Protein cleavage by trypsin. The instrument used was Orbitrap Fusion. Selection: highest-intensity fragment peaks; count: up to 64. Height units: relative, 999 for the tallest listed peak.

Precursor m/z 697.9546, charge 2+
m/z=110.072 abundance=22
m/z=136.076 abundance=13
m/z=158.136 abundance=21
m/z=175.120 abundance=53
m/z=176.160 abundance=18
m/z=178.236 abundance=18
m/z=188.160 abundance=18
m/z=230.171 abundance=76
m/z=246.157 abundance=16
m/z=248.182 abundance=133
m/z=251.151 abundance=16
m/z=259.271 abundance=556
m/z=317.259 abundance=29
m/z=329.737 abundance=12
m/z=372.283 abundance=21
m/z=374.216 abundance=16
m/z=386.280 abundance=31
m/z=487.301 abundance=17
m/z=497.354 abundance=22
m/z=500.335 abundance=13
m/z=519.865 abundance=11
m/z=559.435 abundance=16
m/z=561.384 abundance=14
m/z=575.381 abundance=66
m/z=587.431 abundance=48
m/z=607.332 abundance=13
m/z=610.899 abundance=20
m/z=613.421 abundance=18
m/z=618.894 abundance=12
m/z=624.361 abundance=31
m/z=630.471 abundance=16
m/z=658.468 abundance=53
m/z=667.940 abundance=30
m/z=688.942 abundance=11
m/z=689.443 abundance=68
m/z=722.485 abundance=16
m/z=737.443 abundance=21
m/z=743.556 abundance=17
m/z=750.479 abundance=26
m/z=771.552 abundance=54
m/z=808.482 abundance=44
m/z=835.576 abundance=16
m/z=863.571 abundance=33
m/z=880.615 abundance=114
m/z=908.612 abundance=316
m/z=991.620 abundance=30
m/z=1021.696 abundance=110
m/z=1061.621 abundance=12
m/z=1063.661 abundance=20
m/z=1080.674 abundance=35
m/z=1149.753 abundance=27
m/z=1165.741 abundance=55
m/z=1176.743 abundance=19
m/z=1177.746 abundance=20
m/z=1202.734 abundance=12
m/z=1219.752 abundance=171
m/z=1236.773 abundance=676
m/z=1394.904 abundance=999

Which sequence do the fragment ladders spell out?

The 2+ precursor at m/z 697.9546 corresponds to a neutral mass of 1393.895 Da.

y series (read from the C-terminus; start 19.018, water plus a proton):
y1 175.120: +156.102 = R
y2 246.157: +71.037 = A
y3 374.216: +128.059 = Q
y4 487.301: +113.085 = L/I
y5 624.361: +137.060 = H
y6 737.443: +113.082 = L/I
y7 808.482: +71.039 = A
Subtracting the last y ion from MH+: 586.42 = K(+229.16) with the terminal +229.16

Here is the b series, read from the N-terminus and starting from a proton (1.007):
b1 587.431: +586.424 = K(+229.16) with the terminal +229.16
b2 658.468: +71.037 = A
b3 771.552: +113.084 = L/I
b4 908.612: +137.060 = H
b5 1021.696: +113.084 = L/I
b6 1149.753: +128.057 = Q
Remaining mass between the last b ion and MH+ - H2O: 227.14 = a gap consistent with A + R, or L/I + N, or Q + V

The sequence assigned to this spectrum is [TMT6plex]-K[TMT6plex]AIHIQAR, and its computed mass is 1393.892 Da. The steps do not tell L from I, so the letters chosen there are not shown by the ladders.

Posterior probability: 99%
Ions assigned: 1394.90 is prec, 908.61 is b4, 880.62 is a4, 1021.70 is b5, 230.17 is cleaved tag, 689.44 is prec-17^2, 575.38 is b6^2, 771.55 is b3, 658.47 is b2, 175.12 is y1, 587.43 is b1, 808.48 is y7, 624.36 is y5, 1149.75 is b6, 110.07 is H immonium, 737.44 is y6, 610.90 is b7^2, 487.30 is y4, 743.56 is a3, 246.16 is y2, 374.22 is y3, 630.47 is a2, 559.44 is a1, 607.33 is y5-17